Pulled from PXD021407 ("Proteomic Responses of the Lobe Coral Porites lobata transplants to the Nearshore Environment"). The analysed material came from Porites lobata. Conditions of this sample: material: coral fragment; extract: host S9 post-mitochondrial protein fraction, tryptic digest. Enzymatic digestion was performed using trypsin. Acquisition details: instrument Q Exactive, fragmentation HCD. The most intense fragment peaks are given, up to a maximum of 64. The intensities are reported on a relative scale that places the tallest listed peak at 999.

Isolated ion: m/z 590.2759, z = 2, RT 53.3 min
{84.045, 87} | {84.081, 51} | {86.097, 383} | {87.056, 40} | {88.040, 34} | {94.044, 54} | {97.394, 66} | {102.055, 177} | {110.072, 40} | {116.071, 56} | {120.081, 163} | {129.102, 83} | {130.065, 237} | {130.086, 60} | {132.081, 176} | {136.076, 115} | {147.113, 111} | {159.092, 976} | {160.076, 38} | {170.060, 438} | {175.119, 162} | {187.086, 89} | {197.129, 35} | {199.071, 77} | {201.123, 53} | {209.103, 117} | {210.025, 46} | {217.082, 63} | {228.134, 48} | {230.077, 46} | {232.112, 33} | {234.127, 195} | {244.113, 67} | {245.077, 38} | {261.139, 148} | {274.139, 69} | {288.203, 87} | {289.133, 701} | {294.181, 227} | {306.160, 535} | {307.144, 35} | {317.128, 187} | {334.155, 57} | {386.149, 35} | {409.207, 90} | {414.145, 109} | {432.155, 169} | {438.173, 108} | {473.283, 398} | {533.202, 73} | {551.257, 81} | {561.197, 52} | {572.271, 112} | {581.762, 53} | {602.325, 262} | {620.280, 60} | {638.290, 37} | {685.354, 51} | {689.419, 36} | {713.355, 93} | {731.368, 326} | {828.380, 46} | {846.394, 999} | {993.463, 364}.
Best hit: WFDEEGQLR
Est. probability: 99%
Not ruled out: none found
Mods: none
Error: +1.4 ppm
Cleavages seen: 7 of 8
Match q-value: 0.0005
Order taken from the database: G6-Q7
Ion assignments:
imm. E-18 84.045
imm. L/I 86.097
imm. D 88.040
imm. E 102.055
imm. F 120.081
imm. W 159.092
y1 175.119
int. DE-28 217.082
int. DE 245.077
y2 288.203
a2 306.160
b2 334.155
y4 473.283
parent-17^2 581.762
y5 602.325
y6-18 713.355
y6 731.368
y7-18 828.380
y7 846.394
y8 993.463